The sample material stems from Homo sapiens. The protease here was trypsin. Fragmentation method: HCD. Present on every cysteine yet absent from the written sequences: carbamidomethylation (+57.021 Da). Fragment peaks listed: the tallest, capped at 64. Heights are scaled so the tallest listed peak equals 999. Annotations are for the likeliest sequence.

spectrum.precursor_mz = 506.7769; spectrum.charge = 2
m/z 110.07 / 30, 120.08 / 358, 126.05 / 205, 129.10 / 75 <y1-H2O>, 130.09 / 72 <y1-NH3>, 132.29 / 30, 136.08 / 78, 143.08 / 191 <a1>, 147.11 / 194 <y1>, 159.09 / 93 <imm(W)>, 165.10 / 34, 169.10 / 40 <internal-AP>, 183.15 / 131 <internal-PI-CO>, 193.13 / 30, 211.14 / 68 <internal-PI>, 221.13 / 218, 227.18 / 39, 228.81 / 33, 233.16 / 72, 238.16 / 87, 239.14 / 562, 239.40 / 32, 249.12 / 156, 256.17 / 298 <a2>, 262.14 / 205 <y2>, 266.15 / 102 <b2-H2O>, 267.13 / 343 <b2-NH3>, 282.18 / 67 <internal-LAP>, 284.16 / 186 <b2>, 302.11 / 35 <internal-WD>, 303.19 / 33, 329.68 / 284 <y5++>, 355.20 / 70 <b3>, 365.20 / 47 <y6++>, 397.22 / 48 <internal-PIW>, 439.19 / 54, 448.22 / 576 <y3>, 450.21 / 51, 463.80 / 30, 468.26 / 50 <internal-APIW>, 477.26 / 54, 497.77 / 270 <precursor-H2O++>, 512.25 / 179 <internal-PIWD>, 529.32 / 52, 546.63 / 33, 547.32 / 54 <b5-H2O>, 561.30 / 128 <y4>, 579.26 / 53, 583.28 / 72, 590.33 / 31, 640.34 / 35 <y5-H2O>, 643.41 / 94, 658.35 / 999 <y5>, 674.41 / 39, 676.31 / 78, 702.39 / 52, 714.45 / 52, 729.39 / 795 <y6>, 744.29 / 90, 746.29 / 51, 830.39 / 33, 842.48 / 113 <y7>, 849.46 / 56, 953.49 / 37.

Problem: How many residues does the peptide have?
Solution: Length: 8 residues.

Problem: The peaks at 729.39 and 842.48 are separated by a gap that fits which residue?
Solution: The difference is 113.09, which corresponds to leucine or isoleucine (L/I), residue mass 113.08.

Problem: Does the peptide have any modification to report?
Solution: Yes. What should be reported: acetylation on the N-terminus.

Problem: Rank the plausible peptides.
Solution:
* [Acetyl]-QLAPIWDK, probability 0.99

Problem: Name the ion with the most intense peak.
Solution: That peak, m/z 658.35, is y5: the last 5 residues (PIWDK), charge 1+.